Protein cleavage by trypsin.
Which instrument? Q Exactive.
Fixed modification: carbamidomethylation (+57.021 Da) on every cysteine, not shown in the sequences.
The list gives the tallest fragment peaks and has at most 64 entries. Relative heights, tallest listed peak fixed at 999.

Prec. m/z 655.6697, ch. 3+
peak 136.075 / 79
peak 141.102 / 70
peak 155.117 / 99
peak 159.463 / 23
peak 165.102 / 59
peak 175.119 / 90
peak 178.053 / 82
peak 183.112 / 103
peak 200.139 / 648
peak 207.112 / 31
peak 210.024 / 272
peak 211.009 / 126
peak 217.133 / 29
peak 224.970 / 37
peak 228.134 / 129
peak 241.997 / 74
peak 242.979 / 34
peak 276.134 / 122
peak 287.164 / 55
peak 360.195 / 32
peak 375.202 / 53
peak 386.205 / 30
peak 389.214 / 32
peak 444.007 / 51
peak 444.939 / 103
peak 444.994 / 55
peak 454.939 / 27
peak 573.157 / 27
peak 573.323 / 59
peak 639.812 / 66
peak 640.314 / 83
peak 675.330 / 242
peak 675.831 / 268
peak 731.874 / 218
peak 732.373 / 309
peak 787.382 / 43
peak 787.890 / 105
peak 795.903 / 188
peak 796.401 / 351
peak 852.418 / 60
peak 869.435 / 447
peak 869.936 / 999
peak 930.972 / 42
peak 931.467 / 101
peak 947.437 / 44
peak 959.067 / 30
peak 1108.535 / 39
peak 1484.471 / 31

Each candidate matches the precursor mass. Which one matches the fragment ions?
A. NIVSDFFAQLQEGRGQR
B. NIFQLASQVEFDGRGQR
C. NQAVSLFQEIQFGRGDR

NIFQLASQVEFDGRGQR, choice B. b and y ions matched: 6 for A, 11 for B and 1 for C.

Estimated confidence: very high
Matched peaks: y1 (175.119), a2 (200.139), b2 (228.134), y5 2+ (287.164), y3 (360.195), b3 (375.202), internal-ASQV (386.205), y5 (573.323), y11 2+ (639.812), y11 2+ isotope (640.314), y12 2+ (675.330), y12 2+ isotope (675.831), y13 2+ (731.874), y13 2+ isotope (732.373), y14-NH3 2+ (787.382), y14 2+ (795.903), y14 2+ isotope (796.401), y15 2+ (869.435), y8-NH3 (947.437)